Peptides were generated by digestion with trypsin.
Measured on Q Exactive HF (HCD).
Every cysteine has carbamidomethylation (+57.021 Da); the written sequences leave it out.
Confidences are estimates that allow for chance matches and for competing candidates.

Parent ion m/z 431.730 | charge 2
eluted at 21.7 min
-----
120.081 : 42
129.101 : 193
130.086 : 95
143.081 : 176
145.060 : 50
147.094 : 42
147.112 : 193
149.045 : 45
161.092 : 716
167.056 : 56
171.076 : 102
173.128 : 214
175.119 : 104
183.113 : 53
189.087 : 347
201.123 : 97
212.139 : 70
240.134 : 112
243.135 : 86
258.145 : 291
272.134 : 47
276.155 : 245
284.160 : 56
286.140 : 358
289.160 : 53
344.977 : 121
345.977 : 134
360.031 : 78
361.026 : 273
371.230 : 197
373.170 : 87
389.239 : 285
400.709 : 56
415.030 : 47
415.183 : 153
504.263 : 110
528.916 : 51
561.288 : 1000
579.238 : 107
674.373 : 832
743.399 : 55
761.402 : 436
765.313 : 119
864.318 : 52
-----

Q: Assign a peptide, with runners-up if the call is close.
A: TSIGDIEK
Conf.: 99%
Runners-up: none

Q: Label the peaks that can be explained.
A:
  147.112 y1
  276.155 y2
  389.239 y3
  504.263 y4
  561.288 y5
  674.373 y6
  761.402 y7
  189.087 b2
  129.101 y1-H2O
  130.086 y1-NH3
  258.145 y2-H2O
  371.230 y3-H2O
  743.399 y7-H2O
  171.076 b2-H2O
  284.160 b3-H2O
  161.092 a2
  173.128 SI-CO internal
  183.113 SI-H2O internal
  201.123 SI internal
  243.135 IE internal
  286.140 IGD internal
  373.170 SIGD internal
  415.183 GDIE internal